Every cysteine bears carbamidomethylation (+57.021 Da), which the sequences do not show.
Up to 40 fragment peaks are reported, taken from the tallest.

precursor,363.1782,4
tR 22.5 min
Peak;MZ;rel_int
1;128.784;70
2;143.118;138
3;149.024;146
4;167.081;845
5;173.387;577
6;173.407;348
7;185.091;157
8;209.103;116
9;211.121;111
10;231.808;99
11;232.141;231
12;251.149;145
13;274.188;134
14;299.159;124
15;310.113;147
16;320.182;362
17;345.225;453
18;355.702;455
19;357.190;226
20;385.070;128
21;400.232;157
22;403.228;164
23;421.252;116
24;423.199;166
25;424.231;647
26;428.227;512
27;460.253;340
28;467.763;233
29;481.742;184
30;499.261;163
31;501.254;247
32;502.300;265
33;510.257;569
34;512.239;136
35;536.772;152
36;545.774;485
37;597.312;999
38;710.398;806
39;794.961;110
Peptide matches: {"EMVAGN(deam)HLHDIGR": "98%"}
Modified residues: deamidation on N6 | Formula: C60H96N20O20S | Matched intensity: 54% | Bond coverage: 9 of 12 | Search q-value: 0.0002 | Organism: Ferrimicrobium acidiphilum | Precursor neutral mass: 1448.684 Da
Peak labels: y2 at 232.141 | internal HL at 251.149 | y5++ at 299.159 | internal GN(deam)H at 310.113 | y3 at 345.225 | y6++ at 355.702 | internal GN(deam)HL at 423.199 | y7++ at 424.231 | y4 at 460.253 | y8++ at 481.742 | y9-H2O++ at 501.254 | y9++ at 510.257 | y10-H2O++ at 536.772 | y10++ at 545.774 | y5 at 597.312 | y6 at 710.398

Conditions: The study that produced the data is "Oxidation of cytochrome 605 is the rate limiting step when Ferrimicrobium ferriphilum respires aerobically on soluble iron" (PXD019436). The biological material was derived from Ferrimicrobium acidiphilum DSM 19497. The sample: run type: fraction series; strain: DSM 19497; material: cells; fraction: basic reverse phase fraction 05. The peptides result from digestion with trypsin. Precursors were fragmented using HCD; instrument: Orbitrap Fusion.